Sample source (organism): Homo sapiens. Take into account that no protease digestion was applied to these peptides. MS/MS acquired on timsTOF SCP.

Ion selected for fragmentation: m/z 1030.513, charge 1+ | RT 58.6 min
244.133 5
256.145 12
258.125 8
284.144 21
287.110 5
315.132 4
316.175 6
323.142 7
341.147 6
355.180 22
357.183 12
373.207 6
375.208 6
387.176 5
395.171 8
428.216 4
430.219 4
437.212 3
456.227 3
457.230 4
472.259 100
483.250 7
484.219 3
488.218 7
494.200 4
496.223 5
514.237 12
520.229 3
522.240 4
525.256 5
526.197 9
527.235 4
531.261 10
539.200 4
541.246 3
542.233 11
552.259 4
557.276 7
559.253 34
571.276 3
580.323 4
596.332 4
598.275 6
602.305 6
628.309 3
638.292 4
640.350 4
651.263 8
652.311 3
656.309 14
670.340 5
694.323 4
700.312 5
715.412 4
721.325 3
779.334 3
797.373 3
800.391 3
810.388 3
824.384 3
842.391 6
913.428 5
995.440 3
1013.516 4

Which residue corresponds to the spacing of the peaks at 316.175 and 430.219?
Peak-to-peak difference 114.044; matches asparagine (N), residue mass 114.043.

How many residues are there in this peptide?
It contains 9 residues.

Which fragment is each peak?
375.208	y3 +WAV
472.259	y4 +P
316.175	b3 +AML
430.219	b4 +N
559.253	b5 +E
656.309	b6 +P
842.391	b7 +W
913.428	b8 +A
541.246	b5-H2O
542.233	b5-NH3
638.292	b6-H2O
824.384	b7-H2O
531.261	a5
628.309	a6
1013.516	prec-NH3
256.145	int. PW-CO
258.125	int. WA
284.144	int. PW
323.142	int. NEP-H2O
341.147	int. NEP
355.180	int. PWA
357.183	int. LNE
484.219	int. EPWA
488.218	int. MLNE
527.235	int. NEPW

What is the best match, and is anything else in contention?
AMLNEPWAV
Confidence: almost certain, 99%